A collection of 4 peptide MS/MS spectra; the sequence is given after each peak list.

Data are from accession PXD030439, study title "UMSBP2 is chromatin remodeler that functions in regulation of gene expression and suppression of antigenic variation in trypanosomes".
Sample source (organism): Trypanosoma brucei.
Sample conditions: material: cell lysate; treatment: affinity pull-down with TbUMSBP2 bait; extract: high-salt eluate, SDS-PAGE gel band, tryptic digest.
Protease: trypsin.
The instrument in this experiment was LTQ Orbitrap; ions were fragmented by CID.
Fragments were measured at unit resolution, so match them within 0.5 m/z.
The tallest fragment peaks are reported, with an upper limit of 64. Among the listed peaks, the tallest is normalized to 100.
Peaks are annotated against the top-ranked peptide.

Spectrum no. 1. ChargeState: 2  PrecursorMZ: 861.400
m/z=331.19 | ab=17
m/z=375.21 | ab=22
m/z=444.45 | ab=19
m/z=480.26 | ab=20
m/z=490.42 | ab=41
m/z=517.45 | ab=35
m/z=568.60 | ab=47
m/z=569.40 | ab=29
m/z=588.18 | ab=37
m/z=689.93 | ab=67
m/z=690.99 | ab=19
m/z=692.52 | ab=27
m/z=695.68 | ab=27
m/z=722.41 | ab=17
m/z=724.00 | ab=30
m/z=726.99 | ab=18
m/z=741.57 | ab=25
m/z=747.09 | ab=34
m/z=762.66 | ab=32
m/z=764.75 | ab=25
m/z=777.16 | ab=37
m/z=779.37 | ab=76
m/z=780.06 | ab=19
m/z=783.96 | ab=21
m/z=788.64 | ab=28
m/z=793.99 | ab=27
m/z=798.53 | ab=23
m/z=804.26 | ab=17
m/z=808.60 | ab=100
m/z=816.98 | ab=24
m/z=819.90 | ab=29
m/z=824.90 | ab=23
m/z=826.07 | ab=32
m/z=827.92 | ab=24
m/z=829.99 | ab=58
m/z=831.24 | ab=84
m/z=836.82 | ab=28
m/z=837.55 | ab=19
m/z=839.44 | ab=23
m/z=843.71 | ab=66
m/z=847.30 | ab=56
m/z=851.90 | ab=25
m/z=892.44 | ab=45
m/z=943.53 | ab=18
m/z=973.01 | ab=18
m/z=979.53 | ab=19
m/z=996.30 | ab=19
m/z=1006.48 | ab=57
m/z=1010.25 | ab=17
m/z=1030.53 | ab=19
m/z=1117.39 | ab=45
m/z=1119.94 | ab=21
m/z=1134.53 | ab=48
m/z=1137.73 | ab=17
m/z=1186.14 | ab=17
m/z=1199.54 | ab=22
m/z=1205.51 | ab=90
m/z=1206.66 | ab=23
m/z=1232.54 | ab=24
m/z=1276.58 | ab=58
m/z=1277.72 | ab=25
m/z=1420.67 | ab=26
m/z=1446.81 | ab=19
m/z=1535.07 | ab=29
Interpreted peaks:
m/z 1205.51: y11
m/z 779.37: y7
m/z 1276.58: y12
m/z 1006.48: y9
m/z 1134.53: y10
m/z 892.44: y8
m/z 490.42: y4
m/z 588.18: b6
m/z 724.00: y14^2+
m/z 1277.72: y12 13C
m/z 1232.54: b12
m/z 1206.66: y11 13C
m/z 375.21: y3
m/z 1446.81: y14
m/z 1030.53: b10
m/z 943.53: b9
Peptide: DC[Carbamidomethyl]GLAAQNLSAMDLDK
Posterior probability: 99%

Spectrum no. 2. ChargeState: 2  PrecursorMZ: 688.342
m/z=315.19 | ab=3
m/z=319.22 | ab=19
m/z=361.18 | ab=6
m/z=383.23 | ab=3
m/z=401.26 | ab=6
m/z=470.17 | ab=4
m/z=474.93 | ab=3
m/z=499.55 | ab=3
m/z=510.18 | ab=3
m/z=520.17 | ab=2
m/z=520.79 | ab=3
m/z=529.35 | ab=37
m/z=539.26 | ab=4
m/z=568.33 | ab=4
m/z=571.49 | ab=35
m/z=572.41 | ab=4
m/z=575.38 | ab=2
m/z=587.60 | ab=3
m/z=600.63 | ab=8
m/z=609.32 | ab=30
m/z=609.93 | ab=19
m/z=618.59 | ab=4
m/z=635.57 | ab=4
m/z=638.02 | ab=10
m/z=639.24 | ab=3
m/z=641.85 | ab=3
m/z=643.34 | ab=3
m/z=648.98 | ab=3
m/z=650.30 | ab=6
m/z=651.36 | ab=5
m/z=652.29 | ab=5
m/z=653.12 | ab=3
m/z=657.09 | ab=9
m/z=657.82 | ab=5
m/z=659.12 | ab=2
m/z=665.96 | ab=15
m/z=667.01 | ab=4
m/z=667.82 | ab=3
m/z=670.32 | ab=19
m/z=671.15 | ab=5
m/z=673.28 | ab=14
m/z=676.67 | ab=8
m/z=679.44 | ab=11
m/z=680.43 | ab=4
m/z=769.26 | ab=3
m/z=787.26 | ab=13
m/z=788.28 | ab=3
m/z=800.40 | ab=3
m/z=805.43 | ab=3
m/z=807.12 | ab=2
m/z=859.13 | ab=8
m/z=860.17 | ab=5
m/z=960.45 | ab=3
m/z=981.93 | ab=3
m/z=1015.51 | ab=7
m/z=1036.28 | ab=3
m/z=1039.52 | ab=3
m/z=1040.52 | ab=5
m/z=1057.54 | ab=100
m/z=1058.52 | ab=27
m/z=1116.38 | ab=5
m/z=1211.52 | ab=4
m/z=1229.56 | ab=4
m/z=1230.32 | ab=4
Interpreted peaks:
m/z 1057.54: y10
m/z 529.35: y10^2+
m/z 571.49: y5
m/z 609.32: y11^2+
m/z 1058.52: y10 13C
m/z 319.22: b3
m/z 787.26: b8-H2O
m/z 679.44: p-H2O^2+
m/z 638.02: y12^2+
m/z 1015.51: b10
m/z 361.18: y3
m/z 1116.38: b11
m/z 1040.52: y10-NH3
m/z 1211.52: b12-H2O
m/z 1229.56: b12
m/z 572.41: y5 13C
m/z 788.28: b8-H2O 13C
m/z 1039.52: y10-H2O
m/z 805.43: b8
m/z 960.45: y9
m/z 659.12: b6-H2O
Peptide: TGC[Carbamidomethyl]PTC[Carbamidomethyl]GAPLTLK
Posterior probability: 99%

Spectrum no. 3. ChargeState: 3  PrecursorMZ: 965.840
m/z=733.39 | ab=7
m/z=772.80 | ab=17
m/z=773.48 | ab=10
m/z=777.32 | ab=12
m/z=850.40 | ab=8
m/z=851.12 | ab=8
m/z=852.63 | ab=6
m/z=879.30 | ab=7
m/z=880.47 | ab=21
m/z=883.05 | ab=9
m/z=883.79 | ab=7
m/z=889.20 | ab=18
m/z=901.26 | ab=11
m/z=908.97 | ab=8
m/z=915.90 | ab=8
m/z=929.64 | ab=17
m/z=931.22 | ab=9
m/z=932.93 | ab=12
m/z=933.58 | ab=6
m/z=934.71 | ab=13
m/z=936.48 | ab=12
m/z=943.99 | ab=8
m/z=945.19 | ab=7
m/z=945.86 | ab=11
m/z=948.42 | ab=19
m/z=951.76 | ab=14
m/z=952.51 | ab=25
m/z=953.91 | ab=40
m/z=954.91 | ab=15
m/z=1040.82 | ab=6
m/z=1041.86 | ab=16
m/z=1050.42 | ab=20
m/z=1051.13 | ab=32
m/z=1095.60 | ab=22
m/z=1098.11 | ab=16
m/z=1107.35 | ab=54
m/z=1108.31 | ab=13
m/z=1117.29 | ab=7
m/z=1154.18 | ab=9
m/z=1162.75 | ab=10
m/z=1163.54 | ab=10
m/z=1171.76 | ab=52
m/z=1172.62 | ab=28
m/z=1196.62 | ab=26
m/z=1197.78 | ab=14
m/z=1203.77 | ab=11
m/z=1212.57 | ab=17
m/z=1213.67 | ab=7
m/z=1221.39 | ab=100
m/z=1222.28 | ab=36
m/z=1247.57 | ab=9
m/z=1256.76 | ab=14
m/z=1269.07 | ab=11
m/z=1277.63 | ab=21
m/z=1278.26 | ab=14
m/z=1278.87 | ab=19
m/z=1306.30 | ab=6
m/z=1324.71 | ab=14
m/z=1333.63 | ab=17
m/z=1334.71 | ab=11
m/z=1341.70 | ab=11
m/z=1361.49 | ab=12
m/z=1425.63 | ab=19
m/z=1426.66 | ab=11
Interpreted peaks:
m/z 1221.39: y22^2+
m/z 1107.35: y20^2+
m/z 1171.76: y21^2+
m/z 1196.62: y11
m/z 952.51: b8
m/z 1095.60: y10
m/z 1277.63: y23^2+
m/z 880.47: y7
m/z 1425.63: y13
m/z 929.64: b17^2+
m/z 1324.71: y12
m/z 1197.78: y11 13C
m/z 1361.49: b25^2+
m/z 901.26: b16^2+
m/z 1426.66: y13 13C
m/z 1341.70: y24^2+
m/z 850.40: b15^2+
m/z 733.39: y6
Peptide: VNQIVEIRPGQVHTQTGGTFSC[Carbamidomethyl]TPLR
Posterior probability: 99%

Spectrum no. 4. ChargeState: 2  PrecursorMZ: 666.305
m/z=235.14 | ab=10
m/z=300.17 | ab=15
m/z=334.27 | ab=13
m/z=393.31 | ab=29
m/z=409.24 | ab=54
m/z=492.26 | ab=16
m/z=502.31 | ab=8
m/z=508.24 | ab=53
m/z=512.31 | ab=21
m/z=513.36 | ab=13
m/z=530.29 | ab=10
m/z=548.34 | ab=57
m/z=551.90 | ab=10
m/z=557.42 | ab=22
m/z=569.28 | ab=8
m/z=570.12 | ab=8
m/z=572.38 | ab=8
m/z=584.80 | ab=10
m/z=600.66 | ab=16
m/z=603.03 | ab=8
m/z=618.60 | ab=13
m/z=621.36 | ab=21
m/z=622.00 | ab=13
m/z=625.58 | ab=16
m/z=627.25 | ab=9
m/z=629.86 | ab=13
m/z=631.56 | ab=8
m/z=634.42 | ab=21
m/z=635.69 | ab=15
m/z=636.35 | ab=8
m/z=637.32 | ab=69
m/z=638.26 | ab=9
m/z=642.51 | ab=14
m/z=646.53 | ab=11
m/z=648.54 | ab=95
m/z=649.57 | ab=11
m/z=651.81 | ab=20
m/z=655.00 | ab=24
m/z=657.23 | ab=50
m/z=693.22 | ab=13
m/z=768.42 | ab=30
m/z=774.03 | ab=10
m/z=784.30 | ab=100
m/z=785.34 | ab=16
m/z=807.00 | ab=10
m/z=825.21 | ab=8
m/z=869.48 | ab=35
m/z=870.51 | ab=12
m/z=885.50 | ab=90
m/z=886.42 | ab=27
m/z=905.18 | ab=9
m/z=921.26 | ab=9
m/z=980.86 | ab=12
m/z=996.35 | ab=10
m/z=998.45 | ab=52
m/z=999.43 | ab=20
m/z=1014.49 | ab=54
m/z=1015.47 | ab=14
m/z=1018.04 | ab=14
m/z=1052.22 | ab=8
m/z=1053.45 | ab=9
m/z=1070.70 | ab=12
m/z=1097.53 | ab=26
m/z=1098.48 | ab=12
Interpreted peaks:
m/z 784.30: y6
m/z 885.50: y7
m/z 637.32: y5
m/z 548.34: b5
m/z 1014.49: y8
m/z 409.24: y3
m/z 508.24: y4
m/z 657.23: p-H2O^2+
m/z 886.42: y7 13C
m/z 557.42: y9^2+
m/z 785.34: y6 13C
m/z 300.17: b3-H2O
m/z 1015.47: y8 13C
m/z 530.29: b5-H2O
m/z 638.26: y5 13C
Peptide: MSVETFEVM[Oxidation]SR
Posterior probability: 98%